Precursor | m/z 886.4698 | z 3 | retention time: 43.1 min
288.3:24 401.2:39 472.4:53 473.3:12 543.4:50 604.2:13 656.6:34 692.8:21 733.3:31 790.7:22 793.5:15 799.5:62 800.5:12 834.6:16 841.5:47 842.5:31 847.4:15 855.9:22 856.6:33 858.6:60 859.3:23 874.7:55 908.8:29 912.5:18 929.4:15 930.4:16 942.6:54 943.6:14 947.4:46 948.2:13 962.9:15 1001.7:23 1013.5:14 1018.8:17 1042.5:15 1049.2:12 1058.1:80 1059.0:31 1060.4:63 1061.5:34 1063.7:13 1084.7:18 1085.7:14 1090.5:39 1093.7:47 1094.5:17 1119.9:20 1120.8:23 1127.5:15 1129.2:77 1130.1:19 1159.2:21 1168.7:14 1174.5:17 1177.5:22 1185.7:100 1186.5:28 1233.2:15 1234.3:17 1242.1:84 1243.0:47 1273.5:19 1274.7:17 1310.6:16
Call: GFAEQAETIINVEQNATGQLAALLR
Confidence: near certain
Modified residues: none | Calculated monoisotopic mass: 2656.3820 Da | Precursor mass error: +2.1 ppm | Matched intensity: 67% | Cleavages seen: 15 of 24 | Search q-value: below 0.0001 | Neutral mass: 2656.388 Da | Order not fixed by the main ion series: G1-A6, V12-N15, G18-Q19
Matched peaks:
m/z 288.3: y2+
m/z 401.2: y3+
m/z 472.4: y4+
m/z 473.3: y4+ iso1
m/z 543.4: y5+
m/z 604.2: b6+
m/z 656.6: y6+
m/z 692.8: y13++ or b13-H2O++
m/z 733.3: b7+
m/z 799.5: y15++
m/z 841.5: y8+
m/z 842.5: y8+ iso1
m/z 855.9: y16++
m/z 858.6: b16++
m/z 912.5: y17++
m/z 930.4: b9-NH3+
m/z 942.6: y9+
m/z 943.6: y9+ iso1
m/z 947.4: b9+
m/z 948.2: b9+ iso1
m/z 1001.7: b19++
m/z 1013.5: y10+
m/z 1042.5: b10-H2O+
m/z 1049.2: b20-H2O++
m/z 1058.1: b20++
m/z 1060.4: b10+
m/z 1061.5: b10+ iso1
m/z 1084.7: b21-H2O++
m/z 1093.7: b21++
m/z 1127.5: y11+ or y21++
m/z 1129.2: b22++
m/z 1174.5: b11+
m/z 1185.7: b23++
m/z 1233.2: b24-H2O++
m/z 1242.1: b24++

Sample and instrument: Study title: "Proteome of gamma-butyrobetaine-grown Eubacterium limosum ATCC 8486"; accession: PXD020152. Origin (species): Eubacterium limosum. Sample details: strain: ATCC 8486; genome: CP019962.1; material: cells; treatment: gamma-butyrobetaine as growth substrate; dose: 50 mM; medium: defined anaerobic low salt medium. Digest: trypsin. Instrument: Orbitrap Fusion. Fragment m/z values are accurate only to about 0.5.